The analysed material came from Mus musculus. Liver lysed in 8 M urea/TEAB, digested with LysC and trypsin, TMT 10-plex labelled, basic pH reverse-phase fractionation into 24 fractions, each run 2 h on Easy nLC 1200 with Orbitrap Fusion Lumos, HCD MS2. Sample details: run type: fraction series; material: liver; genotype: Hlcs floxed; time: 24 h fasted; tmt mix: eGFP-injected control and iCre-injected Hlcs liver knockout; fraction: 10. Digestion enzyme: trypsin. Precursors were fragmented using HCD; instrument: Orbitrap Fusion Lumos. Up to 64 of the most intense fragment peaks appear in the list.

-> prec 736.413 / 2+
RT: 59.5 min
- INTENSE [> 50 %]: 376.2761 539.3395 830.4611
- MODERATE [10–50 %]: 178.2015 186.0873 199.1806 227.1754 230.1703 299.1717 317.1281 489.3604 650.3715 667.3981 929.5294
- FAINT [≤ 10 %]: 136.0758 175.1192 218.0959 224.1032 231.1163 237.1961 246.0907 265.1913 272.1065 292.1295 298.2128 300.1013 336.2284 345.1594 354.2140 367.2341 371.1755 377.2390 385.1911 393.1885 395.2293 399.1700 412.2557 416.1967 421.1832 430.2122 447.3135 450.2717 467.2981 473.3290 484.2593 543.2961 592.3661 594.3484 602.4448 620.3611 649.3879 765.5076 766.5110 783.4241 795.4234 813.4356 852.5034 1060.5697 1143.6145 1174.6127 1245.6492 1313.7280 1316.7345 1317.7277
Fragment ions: y1 +K(tmt) at 376.2761 | y2 +Y at 539.3395 | y3 +Q at 667.3981 | y4 +Y at 830.4611 | y5 +V at 929.5294 | y6 +M at 1060.5697 | y7 +N at 1174.6127 | y8 +A at 1245.6492 | b2 +LL at 227.1754 | b3 +A at 298.2128 | b4 +N at 412.2557 | b5 +M at 543.2961 | y3-H2O at 649.3879 | y3-NH3 at 650.3715 | y4-NH3 at 813.4356 | b4-NH3 at 395.2293 | a2 at 199.1806 | AN internal at 186.0873 | NM-CO internal at 218.0959 | MV internal at 231.1163 | NM internal at 246.0907 | YQ internal at 292.1295 | LAN internal at 299.1717 | ANM internal at 317.1281 | NMV internal at 345.1594 | ANMV internal at 416.1967 | LANM internal at 430.2122 | Y immonium at 136.0758 | tag ion at 230.1703
Match: LLANMVYQYK(tmt) (secure, 99%)
Elemental formula: C66[13C]4H111N14[15N]O17S | Theoretical neutral mass: 1470.8108 Da | Share of listed intensity explained: 75% | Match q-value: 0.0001 | Taxon: Mus musculus